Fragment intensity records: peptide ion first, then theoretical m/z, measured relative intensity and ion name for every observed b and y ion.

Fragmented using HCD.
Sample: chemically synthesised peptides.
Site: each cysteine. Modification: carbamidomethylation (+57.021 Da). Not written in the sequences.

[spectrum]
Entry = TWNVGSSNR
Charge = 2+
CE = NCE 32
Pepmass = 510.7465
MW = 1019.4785
	(175.1190, 3) (y1)
	(288.1343, 45) (b2)
	(310.1616, 1) (y6++)
	(367.1830, 1) (y7++)
	(376.1939, 3) (y3)
	(402.1772, 14) (b3)
	(460.2227, 1) (y8++)
	(463.2259, 7) (y4)
	(501.2456, 2) (b4)
	(520.2474, 64) (y5)
	(558.2671, 1) (b5)
	(619.3158, 27) (y6)
	(733.3588, 100) (y7)
	(919.4380, 2) (y8)

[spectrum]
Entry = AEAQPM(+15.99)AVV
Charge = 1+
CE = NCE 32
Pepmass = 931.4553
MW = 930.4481
	(201.0870, 18) (b2)
	(217.1547, 1) (y2)
	(272.1241, 8) (b3)
	(288.1918, 1) (y3)
	(400.1827, 6) (b4)
	(435.2272, 3) (y4)
	(497.2354, 3) (b5)
	(532.2800, 100) (y5)
	(644.2708, 4) (b6)
	(660.3385, 1) (y6)
	(715.3079, 9) (b7)
	(814.3763, 8) (b8)

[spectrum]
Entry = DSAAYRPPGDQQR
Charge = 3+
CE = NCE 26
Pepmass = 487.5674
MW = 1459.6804
	(175.1190, 2) (y1)
	(203.0663, 13) (b2)
	(274.1034, 7) (b3)
	(345.1405, 4) (b4)
	(399.1987, 2) (y7++)
	(477.2492, 11) (y8++)
	(558.7809, 63) (y9++)
	(594.2994, 100) (y10++)
	(629.8180, 78) (y11++)
	(664.3049, 2) (b6)
	(673.3340, 3) (y12++)
	(797.3900, 3) (y7)